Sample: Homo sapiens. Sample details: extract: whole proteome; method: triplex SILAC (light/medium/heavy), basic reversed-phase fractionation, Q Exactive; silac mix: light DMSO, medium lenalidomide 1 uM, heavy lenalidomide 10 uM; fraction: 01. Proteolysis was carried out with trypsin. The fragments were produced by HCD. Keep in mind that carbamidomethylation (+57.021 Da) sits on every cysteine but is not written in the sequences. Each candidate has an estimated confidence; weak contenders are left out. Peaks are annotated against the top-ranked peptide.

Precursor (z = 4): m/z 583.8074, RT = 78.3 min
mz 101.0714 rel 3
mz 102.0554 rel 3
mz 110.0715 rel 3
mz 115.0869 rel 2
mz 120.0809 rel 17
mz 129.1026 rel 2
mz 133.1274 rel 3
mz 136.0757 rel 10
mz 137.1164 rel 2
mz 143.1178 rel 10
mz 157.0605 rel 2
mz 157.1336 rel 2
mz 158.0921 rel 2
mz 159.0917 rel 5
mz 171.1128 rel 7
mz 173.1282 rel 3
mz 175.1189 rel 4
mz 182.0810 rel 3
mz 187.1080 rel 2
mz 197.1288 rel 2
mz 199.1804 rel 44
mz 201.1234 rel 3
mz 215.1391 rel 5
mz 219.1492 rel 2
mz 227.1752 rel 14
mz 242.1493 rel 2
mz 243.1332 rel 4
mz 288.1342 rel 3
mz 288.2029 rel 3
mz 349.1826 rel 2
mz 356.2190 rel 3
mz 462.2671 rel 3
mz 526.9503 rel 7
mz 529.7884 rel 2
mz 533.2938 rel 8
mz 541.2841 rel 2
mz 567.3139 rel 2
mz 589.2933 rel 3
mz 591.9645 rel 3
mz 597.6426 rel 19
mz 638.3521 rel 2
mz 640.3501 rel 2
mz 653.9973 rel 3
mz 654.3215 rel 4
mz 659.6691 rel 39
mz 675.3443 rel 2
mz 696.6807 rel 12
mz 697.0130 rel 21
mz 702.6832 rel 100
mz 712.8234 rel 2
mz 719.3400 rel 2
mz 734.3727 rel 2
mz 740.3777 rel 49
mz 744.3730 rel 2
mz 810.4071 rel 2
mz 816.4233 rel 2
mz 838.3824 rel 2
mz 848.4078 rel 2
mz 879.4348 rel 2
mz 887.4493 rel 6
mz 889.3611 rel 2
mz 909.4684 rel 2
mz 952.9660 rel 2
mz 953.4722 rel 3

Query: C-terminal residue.
Arginine (R).

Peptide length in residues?
A total of 19 residues.

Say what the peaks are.
* 175.1189 = y1 +R
* 349.1826 = y3 +SS
* 462.2671 = y4 +L
* 810.4071 = y7 +NSF
* 533.2938 = y9++ +RV
* 526.9503 = y13+++
* 597.6426 = y15+++ +PD
* 659.6691 = y16+++ +W
* 702.6832 = y17+++ +E
* 740.3777 = y18+++ +L
* 227.1752 = b2 +LL
* 356.2190 = b3 +E
* 158.0921 = y1-NH3
* 887.4493 = y15-NH3++
* 199.1804 = a2
* 173.1282 = int. LS-CO
* 201.1234 = int. LS
* 215.1391 = int. LE-CO
* 243.1332 = int. LE
* 102.0554 = imm E
* 120.0809 = imm F
* 159.0917 = imm W

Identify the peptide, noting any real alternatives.
LLEWPDRELDRVNSFLSSR
Confidence: 99%